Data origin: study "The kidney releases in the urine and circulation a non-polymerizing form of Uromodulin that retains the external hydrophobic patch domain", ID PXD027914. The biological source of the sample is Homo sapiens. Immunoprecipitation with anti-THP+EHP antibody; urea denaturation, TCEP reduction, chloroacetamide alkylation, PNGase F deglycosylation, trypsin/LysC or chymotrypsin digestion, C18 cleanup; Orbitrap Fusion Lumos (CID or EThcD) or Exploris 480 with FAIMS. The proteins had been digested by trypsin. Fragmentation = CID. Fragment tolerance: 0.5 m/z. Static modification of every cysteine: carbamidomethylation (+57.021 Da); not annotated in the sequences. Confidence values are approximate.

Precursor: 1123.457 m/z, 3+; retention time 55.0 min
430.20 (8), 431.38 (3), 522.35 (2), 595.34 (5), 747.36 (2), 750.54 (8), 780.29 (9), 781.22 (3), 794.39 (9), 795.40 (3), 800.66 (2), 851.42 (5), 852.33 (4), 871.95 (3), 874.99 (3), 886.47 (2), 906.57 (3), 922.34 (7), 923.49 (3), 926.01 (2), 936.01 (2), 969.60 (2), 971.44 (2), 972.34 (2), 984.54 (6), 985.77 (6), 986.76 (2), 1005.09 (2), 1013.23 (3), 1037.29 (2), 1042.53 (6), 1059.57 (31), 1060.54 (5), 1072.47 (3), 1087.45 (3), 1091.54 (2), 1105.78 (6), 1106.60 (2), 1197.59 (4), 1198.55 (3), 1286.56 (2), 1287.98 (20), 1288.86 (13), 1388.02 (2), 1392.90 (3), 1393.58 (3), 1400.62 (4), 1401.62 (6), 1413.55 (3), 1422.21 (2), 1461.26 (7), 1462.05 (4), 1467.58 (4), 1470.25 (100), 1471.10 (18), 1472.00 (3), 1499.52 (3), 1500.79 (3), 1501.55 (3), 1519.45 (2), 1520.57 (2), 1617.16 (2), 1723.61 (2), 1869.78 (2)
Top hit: DSQVPGPIGCN(+0.98)CDPQGSVSSQCDAAGQCQCK, probability 65%; alternatively DSQVPGPIGCNCDPQ(+0.98)GSVSSQCDAAGQCQCK, probability 15%; alternatively DSQVPGPIGCNCDPQGSVSSQ(+0.98)CDAAGQCQCK, probability 5%
Protein match: Basement membrane-specific heparan sulfate proteoglycan core protein (HSPG2, P98160)
Taxon: Homo sapiens
Neutral mass: 3367.349 Da
Fragment ions (top candidate): 430.20 b(4)+, 431.38 b(4)+ M+1, 595.34 y(4)+, 750.54 y(13)++, 780.29 y(6)+, 781.22 y(6)+ M+1, 794.39 b(8)+, 795.40 b(8)+ M+1, 871.95 y(16)++, 922.34 y(8)+, 923.49 y(8)+ M+1, 984.54 y(18)++, 1197.59 y(10)+, 1198.55 y(10)+ M+1, 1286.56 b(12)+, 1287.98 y(23)++, 1401.62 b(13)+, 1467.58 b(28)++, 1470.25 y(27)++, 1499.52 y(13)+, 1869.78 b(18)+